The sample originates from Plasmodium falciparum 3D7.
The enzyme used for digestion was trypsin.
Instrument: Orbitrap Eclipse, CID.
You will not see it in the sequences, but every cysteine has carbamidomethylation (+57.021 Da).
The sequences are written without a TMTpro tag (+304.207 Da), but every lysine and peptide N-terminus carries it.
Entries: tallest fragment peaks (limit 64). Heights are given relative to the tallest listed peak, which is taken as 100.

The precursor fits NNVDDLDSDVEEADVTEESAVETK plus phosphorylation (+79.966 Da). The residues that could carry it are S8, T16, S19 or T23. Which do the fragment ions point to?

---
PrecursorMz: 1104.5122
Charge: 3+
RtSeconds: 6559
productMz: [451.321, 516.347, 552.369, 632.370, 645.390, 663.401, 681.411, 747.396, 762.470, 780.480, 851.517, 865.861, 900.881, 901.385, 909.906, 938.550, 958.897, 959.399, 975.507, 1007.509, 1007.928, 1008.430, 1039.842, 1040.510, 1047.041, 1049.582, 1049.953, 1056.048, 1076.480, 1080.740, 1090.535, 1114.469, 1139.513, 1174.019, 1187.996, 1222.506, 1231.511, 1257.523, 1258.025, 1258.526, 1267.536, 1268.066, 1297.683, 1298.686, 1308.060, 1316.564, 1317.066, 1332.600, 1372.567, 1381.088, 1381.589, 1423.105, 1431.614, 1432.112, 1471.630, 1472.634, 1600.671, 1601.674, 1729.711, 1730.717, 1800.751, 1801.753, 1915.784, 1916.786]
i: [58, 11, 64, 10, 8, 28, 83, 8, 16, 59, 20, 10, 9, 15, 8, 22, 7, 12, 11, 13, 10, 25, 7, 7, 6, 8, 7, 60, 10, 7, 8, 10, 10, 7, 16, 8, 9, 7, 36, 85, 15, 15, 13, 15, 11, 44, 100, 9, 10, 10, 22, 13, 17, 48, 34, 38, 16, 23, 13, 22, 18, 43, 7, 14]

On the basis of b_10 at 1471.630, b_11 at 1600.671 and b_13 at 1800.751, the site that fits is S8, not T16. Putting the modification on S8 matches y_6 at 938.550, b_10 at 1471.630 and b_13 at 1800.751; putting it on S19 does not. On the basis of y_2 at 552.369, y_3 at 681.411 and y_4 at 780.480, the site that fits is S8, not T23. The modification sits at S8, so the peptide is NNVDDLDS[Phospho]DVEEADVTEESAVETK.

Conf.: 99%
Peak annotations: 451.321 is y_1, 552.369 is y_2, 632.370 is b_3, 663.401 is y_3-H2O, 681.411 is y_3, 747.396 is b_4, 762.470 is y_4-H2O, 780.480 is y_4, 851.517 is y_5, 938.550 is y_6, 975.507 is b_6, 1049.582 is y_7-H2O, 1090.535 is b_7, 1257.523 is b_8, 1297.683 is y_9, 1298.686 is y_9 isotope, 1372.567 is b_9, 1471.630 is b_10, 1472.634 is b_10 isotope, 1600.671 is b_11, 1601.674 is b_11 isotope, 1729.711 is b_12, 1730.717 is b_12 isotope, 1800.751 is b_13, 1915.784 is b_14, 1916.786 is b_14 isotope